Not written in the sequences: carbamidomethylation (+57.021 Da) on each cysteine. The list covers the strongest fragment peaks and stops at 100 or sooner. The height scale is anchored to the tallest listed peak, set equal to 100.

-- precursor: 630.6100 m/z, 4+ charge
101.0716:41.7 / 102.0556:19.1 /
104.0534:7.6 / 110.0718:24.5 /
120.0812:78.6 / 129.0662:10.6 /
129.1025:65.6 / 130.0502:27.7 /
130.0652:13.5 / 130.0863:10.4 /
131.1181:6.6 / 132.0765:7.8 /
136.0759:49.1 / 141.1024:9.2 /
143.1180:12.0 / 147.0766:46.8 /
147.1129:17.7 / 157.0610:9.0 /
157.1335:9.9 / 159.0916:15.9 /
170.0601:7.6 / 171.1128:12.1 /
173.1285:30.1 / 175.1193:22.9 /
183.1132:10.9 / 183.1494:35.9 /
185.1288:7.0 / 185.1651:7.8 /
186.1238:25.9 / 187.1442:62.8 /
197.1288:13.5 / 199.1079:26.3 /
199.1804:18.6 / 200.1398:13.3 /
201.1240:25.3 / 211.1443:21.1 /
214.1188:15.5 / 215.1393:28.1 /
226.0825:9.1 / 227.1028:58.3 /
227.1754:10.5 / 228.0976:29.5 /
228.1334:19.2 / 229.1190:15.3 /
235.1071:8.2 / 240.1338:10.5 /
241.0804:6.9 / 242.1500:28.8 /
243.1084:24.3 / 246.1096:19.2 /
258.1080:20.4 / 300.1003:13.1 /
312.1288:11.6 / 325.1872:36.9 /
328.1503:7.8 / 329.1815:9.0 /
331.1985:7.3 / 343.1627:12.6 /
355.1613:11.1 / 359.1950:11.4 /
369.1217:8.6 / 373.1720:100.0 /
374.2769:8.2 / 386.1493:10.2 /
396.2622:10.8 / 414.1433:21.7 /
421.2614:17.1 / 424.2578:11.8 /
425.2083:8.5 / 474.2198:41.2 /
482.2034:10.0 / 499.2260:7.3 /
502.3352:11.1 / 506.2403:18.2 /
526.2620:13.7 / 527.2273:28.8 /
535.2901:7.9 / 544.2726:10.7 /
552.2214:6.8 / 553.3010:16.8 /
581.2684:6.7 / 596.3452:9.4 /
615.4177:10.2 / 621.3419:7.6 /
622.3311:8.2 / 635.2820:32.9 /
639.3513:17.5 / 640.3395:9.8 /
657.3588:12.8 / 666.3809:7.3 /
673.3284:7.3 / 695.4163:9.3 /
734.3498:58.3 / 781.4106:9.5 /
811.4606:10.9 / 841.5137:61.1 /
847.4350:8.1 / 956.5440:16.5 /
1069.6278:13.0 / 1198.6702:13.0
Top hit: TINQSLLQPLNVEIDPEIQKVK [high]
Modifications: none; Chemical formula: C112H191N29O36; Calculated monoisotopic mass: 2518.4007 Da; Error: +4.1 ppm; Protein match: Keratin, type II cytoskeletal 1 (KRT1, P04264); Organism: Homo sapiens
Fragment annotation: 129.1025 is y1-18, 187.1442 is a2, 841.5137 is y7, 101.0716 is Q immonium, 215.1393 is b2, 102.0556 is E immonium, 147.1129 is y1, 639.3513 is b6-18, 421.2614 is y7^2+, 956.5440 is y8, 526.2620 is b5-18, 197.1288 is b2-18, 1069.6278 is y9, 1198.6702 is y10, 657.3588 is b6, 502.3352 is y4, 811.4606 is y14^2+, 544.2726 is b5, 130.0863 is y1-17, 615.4177 is y5, 329.1815 is b3, 374.2769 is y3

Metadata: The specimen is from Homo sapiens. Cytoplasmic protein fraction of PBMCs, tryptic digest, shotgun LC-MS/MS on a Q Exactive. The spectra were recorded with HCD fragmentation.